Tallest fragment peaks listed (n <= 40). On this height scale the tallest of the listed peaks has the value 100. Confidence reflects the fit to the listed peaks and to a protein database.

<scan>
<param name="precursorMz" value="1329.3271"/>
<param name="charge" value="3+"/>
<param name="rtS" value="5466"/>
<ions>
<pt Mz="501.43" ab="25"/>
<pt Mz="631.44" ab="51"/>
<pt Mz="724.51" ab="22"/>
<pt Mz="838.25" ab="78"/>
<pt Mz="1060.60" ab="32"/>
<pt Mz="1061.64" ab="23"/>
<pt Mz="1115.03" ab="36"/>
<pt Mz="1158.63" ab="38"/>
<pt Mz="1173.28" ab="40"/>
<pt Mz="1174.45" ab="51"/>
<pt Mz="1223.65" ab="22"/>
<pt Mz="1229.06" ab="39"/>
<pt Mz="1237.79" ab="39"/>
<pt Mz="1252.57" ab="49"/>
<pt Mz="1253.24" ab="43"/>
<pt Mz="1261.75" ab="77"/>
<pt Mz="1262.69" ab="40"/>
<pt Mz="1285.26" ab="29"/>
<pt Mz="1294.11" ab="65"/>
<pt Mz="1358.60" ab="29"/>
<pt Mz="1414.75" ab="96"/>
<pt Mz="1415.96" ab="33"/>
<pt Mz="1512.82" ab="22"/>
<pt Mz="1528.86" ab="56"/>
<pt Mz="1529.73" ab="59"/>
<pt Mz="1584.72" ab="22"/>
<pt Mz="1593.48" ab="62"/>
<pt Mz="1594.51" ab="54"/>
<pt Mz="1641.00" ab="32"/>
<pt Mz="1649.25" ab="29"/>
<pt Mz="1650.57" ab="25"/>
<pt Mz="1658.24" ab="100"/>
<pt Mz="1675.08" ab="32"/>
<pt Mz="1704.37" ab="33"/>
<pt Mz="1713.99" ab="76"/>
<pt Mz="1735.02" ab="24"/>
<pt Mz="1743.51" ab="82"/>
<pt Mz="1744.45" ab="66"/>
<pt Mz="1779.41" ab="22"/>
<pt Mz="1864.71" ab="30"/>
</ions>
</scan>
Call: MVSLLQEKNDLQLQVQAEQDN[+0.9840]LADAEERC[+57.0215]DQLIK - 35% / MVSLLQEKNDLQLQVQAEQ[+0.9840]DNLADAEERC[+57.0215]DQLIK - 20% / MVSLLQEKNDLQLQVQ[+0.9840]AEQDNLADAEERC[+57.0215]DQLIK - 15% / MVSLLQEKNDLQLQ[+0.9840]VQAEQDNLADAEERC[+57.0215]DQLIK - 10% / other - 20%
Too few site-determining ions to place the modification firmly.
Source protein: Myosin-7 (Myh7, Q91Z83)
Taxon: Mus musculus
Peak identities (best match): 501.43 (y4), 631.44 (y10++), 724.51 (y12++), 1158.63 (b10), 1223.65 (y31+++), 1237.79 (y21++), 1261.75 (y10), 1262.69 (y10 M+1), 1285.26 (y22-H2O++), 1294.11 (y22++), 1358.60 (y11-H2O or y23++), 1414.75 (y24++), 1512.82 (b13), 1584.72 (y27-NH3++ or y27-H2O++), 1593.48 (y27++), 1641.00 (b14), 1649.25 (y28-NH3++ or y28-H2O++), 1658.24 (y28++), 1743.51 (b30++)

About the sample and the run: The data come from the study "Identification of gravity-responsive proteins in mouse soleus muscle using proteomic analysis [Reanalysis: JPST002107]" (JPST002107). This one is from Mus musculus. Proteins were subjected to digestion with trypsin. Instrument: LTQ Orbitrap Elite (fragmentation by CID). Expect fragment mass errors of up to 0.5 m/z.